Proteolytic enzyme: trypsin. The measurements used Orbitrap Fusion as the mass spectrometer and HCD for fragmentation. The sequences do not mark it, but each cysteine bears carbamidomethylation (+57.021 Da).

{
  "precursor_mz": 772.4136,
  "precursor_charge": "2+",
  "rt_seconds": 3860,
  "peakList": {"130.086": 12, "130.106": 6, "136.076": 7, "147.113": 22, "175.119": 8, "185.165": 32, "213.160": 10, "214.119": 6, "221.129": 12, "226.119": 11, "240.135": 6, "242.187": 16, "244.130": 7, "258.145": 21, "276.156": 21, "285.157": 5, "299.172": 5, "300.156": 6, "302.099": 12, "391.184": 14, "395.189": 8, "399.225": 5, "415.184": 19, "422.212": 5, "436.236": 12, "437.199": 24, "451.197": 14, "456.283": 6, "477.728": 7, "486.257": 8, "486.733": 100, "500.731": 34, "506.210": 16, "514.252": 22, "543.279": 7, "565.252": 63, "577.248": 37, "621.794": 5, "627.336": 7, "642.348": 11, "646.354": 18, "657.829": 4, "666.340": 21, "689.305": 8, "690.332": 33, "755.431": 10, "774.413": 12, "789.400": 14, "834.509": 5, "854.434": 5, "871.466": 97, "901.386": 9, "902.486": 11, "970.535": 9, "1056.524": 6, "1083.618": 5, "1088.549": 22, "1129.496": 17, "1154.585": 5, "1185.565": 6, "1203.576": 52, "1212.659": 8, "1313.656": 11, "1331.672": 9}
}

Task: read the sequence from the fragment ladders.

Neutral precursor mass: 1542.813 Da, from m/z 772.4136 at charge 2+.

y ladder, starting at 19.018 for water plus a proton, read from the C-terminus:
y1 147.113: +128.095 = K
y2 276.156: +129.043 = E
y3 391.184: +115.028 = D
y4 506.210: +115.026 = D
y5 577.248: +71.038 = A
y6 690.332: +113.084 = L/I
y7 789.400: +99.068 = V
y8 902.486: +113.086 = L/I
y? 1088.549: +186.063 = possibly W, or A + D, or E + G
y? 1203.576: +115.027 = tentatively D
y? 1331.672: +128.096 = K
Beyond the last y ion, up to the whole peptide (MH+): 212.15 = possibly L/I + V

b series (read from the N-terminus; start 1.007, a proton):
b2 213.160: +212.153 = possibly L/I + V
b4 456.283: +243.123 = possibly D + K, or R + S
b? 642.348: +186.065 = possibly W, or A + D, or E + G
b? 755.431: +113.083 = L/I

Putting the steps together: {212.153}K{115.027}{186.065}LVLADDEK. This is not a full sequence. Each L may be isoleucine.

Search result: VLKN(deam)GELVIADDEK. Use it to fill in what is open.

Gap 212.153 -> VL (212.152)
Gap 115.027 -> N(deam) (115.027)
Gap 186.065 -> GE (186.064)
Calculated mass 1542.814 Da; observed 1542.813 Da.

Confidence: firm, 99%
Interpreted peaks: y1 at 147.113 | y2 at 276.156 | y3 at 391.184 | y4 at 506.210 | y5 at 577.248 | y6 at 690.332 | y7 at 789.400 | y8 at 902.486 | y10 at 1088.549 | y11 at 1203.576 | y12 at 1331.672 | y12 2+ at 666.340 | b2 at 213.160 | b4 at 456.283 | b6 at 642.348 | b7 at 755.431 | y1-NH3 at 130.086 | y2-H2O at 258.145 | y11-H2O at 1185.565 | y12-H2O at 1313.656 | y12-NH3 2+ at 657.829 | a2 at 185.165 | int(GEL) at 300.156 | int(N(deam)GE) at 302.099 | int(GELV) at 399.225 | int(N(deam)GEL) at 415.184